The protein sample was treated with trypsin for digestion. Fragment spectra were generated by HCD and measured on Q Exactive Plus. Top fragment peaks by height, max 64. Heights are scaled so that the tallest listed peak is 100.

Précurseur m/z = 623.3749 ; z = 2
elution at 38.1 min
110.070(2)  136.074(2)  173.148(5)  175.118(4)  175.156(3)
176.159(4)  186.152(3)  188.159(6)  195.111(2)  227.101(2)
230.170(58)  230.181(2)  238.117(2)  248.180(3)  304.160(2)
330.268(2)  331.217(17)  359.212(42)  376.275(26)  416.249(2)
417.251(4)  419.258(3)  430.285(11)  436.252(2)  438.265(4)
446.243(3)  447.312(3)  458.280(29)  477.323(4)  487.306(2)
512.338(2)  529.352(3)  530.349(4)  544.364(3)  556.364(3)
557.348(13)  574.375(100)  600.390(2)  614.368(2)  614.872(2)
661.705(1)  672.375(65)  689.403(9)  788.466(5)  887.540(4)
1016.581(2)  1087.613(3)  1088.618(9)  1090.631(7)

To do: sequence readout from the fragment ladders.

The precursor sits at m/z 623.3749 with charge 2+, so the neutral mass is 1244.735 Da.

y ions, from the C-terminus, starting at water plus a proton (19.018):
y1 376.275: +357.257 = K(+229.16)
y2 477.323: +101.048 = T
y3 574.375: +97.052 = P
y4 689.403: +115.028 = D
y5 788.466: +99.063 = V
y6 887.540: +99.074 = V
Delta (MH+ - last y): 358.20 = E with the terminal +229.16

b-ion ladder, read starting at the N-terminus, from a single proton (1.007):
b1 359.212: +358.205 = E with the terminal +229.16
b2 458.280: +99.068 = V
b3 557.348: +99.068 = V
b4 672.375: +115.027 = D
Gap from the last b ion to MH+ - H2O: 555.36 = residues left unassigned

Match = (tmt)-EVVDPTK(tmt), mass (calc.) = 1244.738 Da.

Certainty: high
Explained peaks:
230.170	tag ion
331.217	a1+
359.212	b1+
376.275	y1+
430.285	a2+
458.280	b2+
477.323	y2+
529.352	a3+
556.364	y3-H2O+
557.348	b3+
574.375	y3+
614.368	prec-H2O++
614.872	prec-H2O++ isotope
672.375	b4+
689.403	y4+
788.466	y5+
887.540	y6+